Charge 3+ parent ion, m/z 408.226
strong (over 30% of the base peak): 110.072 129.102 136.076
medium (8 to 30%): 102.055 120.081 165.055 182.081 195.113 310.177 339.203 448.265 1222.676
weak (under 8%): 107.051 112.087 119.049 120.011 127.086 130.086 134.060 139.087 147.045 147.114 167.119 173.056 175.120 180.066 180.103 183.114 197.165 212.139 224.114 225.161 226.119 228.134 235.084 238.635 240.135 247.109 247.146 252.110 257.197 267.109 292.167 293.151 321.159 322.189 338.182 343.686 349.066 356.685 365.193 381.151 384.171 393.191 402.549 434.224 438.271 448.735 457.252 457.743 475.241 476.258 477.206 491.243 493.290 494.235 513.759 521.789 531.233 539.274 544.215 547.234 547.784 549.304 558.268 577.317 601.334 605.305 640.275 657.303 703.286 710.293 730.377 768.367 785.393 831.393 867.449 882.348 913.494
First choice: KLNHEYKKY
Match probability: 99%
Modifications: none
Chemical formula: C57H87N15O15
Calculated monoisotopic mass: 1221.6506 Da
Explained intensity: 49%
Source protein: Regulator of MON1-CCZ1 complex (RMC1, Q96DM3)
Position in protein: 415-423
Protein's organism: Homo sapiens
Measured neutral mass: 1221.656 Da
Residues the ladder does not order: none
Matched peaks: E immonium at 102.055 | H immonium at 110.072 | Y immonium at 136.076 | y1 at 182.081 | int. NH-CO at 224.114 | b2-NH3 at 225.161 | int. LN at 228.134 | b4-NH3^2+ at 238.635 | b4^2+ at 247.146 | int. NH at 252.110 | int. KK at 257.197 | int. HE at 267.109 | y2-H2O at 292.167 | y2-NH3 at 293.151 | y2 at 310.177 | b3-NH3 at 339.203 | y5-H2O^2+ at 356.685 | int. LNH at 365.193 | int. NHE at 381.151 | precursor-NH3^3+ at 402.549 | y6^2+ at 434.224 | y3 at 438.271 | b7-NH3^2+ at 448.735 | b7^2+ at 457.252 | b4-NH3 at 476.258 | y7^2+ at 491.243 | b4 at 493.290 | int. LNHE at 494.235 | y8-NH3^2+ at 539.274 | int. NHEY at 544.215 | y8^2+ at 547.784 | int. EYKK at 549.304 | int. HEYK at 558.268 | y4 at 601.334 | b5-NH3 at 605.305 | y5 at 730.377 | b6-NH3 at 768.367 | b6 at 785.393 | y6 at 867.449 | b7 at 913.494

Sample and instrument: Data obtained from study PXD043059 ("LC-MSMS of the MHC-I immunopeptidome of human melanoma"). Origin (species): Homo sapiens. Sample details: extract: MHC class I immunoprecipitated peptides. No digest: the peptides were measured without adding a protease. Which instrument? orbitrap.